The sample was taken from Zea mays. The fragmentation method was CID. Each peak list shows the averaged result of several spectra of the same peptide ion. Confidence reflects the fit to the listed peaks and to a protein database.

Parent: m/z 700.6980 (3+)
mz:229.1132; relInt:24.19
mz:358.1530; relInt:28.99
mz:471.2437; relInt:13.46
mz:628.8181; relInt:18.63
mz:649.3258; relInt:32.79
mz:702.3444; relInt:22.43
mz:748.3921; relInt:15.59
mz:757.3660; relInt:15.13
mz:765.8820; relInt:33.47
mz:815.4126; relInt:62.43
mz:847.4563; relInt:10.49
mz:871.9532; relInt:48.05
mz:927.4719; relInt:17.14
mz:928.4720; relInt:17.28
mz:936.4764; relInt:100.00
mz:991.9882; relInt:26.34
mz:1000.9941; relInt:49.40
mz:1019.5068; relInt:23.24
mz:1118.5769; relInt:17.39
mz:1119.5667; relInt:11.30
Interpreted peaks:
649.3258 y5
748.3921 y6 +V
847.4563 y7 +V
1019.5068 y9 +GD
1118.5769 y10 +V
765.8820 y13++ +QFH
815.4126 y14++ +V
871.9532 y15++ +I
936.4764 y16++ +E
1000.9941 y17++ +E
229.1132 b2 +VE
358.1530 b3 +E
471.2437 b4 +I
757.3660 y13-NH3++
927.4719 y16-H2O++
991.9882 y17-H2O++
1119.5667 y10 M+1
Call: VEEIVQFHVGDVVTC(cam)LQK, probability 0.99
Share of listed intensity explained: 90% | Backbone bonds with an ion: 10 of 17